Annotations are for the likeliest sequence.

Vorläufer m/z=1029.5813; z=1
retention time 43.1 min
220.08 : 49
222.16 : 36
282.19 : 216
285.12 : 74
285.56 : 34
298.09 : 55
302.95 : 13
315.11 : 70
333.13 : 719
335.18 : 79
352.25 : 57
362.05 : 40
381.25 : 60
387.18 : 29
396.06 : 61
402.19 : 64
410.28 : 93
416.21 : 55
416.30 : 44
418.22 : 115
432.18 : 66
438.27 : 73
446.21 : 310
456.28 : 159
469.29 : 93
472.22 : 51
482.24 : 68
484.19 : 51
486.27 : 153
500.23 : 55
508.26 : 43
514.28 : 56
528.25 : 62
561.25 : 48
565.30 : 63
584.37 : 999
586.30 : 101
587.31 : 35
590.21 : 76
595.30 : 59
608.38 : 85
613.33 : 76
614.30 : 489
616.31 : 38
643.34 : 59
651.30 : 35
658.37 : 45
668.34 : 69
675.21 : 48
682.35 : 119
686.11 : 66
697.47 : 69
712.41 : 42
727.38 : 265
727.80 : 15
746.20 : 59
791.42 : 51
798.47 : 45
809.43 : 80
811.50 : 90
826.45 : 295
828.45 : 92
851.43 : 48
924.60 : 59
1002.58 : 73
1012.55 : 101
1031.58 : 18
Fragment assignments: 282.19 (IPA internal), 333.13 (b3), 381.25 (PALV internal), 416.30 (y4), 418.22 (a4), 438.27 (PALVG internal), 446.21 (b4), 584.37 (y6), 586.30 (a6), 587.31 (a6 isotope), 614.30 (b6), 697.47 (y7), 727.38 (b7), 798.47 (a8), 809.43 (b8-NH3), 811.50 (y8), 826.45 (b8), 1012.55 (parent-NH3)
Putative peptide: SMNIPALVGK (99%)
Formula: C45H80N12O13S
Share of listed intensity explained: 58%
Backbone bonds with an ion: 6 of 9
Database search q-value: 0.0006
Neutral mass: 1028.574 Da

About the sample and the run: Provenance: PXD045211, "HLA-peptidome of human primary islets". The origin of the sample is Homo sapiens. The sample: material: pancreatic islets; clinical group: non-diabetic donor; treatment: none (untreated); extract: HLA class I-bound peptides (W6/32 immunoprecipitation). Sample preparation did not include digestion with a protease. Recorded on timsTOF SCP.